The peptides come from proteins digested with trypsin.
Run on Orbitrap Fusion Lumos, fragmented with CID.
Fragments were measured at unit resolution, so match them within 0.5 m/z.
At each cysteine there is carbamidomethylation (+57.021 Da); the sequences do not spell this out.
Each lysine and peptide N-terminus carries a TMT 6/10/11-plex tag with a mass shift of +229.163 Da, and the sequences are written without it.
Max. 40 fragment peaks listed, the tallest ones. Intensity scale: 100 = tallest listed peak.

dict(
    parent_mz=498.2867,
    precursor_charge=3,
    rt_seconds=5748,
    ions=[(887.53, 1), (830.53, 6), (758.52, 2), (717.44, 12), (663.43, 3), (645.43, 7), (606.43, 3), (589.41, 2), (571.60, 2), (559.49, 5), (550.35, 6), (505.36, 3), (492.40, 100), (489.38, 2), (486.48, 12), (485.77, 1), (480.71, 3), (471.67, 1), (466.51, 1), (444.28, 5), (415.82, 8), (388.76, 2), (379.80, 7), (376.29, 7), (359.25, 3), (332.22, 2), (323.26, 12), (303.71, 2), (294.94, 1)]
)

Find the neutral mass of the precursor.
1491.838 Da. Working: subtract the proton mass 1.00728 from the m/z, then multiply by 3.

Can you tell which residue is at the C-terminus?
K = lysine.

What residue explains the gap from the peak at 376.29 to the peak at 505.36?
Measured gap 129.07 versus residue mass 129.04: a match to glutamate (E).

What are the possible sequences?
MDLQIGTEK [very high]

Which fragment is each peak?
323.26,y4-H2O++
376.29,y1
379.80,y5-H2O++
388.76,y5++
415.82,b5++
492.40,precursor-H2O+++
505.36,y2
550.35,b8-H2O++
559.49,b8++
606.43,y3
645.43,y4-H2O
663.43,y4
717.44,b4
758.52,y5-H2O
830.53,b5
887.53,b6